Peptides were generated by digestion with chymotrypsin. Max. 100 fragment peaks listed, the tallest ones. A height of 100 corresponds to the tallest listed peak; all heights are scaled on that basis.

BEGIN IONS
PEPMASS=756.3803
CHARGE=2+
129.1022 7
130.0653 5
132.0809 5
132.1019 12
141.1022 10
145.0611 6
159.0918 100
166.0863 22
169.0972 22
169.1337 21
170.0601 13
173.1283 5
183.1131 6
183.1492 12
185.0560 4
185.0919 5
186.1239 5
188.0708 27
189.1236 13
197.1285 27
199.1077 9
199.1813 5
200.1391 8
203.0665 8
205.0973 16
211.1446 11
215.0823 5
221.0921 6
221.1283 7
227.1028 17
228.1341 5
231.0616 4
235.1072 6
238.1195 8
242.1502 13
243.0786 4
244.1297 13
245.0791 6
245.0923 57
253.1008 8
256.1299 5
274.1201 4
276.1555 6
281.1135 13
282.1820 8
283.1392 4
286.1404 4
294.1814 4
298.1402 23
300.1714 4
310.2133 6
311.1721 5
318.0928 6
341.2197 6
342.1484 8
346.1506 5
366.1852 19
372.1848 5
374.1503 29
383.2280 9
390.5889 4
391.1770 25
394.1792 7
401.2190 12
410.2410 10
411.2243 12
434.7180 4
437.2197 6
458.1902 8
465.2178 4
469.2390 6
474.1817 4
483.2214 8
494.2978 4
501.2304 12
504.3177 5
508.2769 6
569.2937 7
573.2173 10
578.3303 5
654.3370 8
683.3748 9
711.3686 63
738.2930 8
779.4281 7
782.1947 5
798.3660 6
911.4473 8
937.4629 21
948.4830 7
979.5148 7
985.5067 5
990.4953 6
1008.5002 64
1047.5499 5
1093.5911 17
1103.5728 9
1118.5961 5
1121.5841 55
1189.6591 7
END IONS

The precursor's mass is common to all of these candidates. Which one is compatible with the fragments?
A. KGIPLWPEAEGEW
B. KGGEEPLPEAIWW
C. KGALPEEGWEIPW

Option B. Looking at matched b and y ions, we get 4 for A, 11 for B and 3 for C.

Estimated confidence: 0.99
Identified fragments: W immonium = 159.0918; b2-NH3 = 169.0972; b2 = 186.1239; y1 = 205.0973; PEA internal = 298.1402; b4 = 372.1848; y2 = 391.1770; LPEA internal = 411.2243; b9++ = 469.2390; b5-H2O = 483.2214; b5 = 501.2304; PLPEA internal = 508.2769; b12++ = 654.3370; a7 = 683.3748; b7 = 711.3686; b9 = 937.4629; b10-H2O = 990.4953; b10 = 1008.5002; a11 = 1093.5911; b11-H2O = 1103.5728; b11 = 1121.5841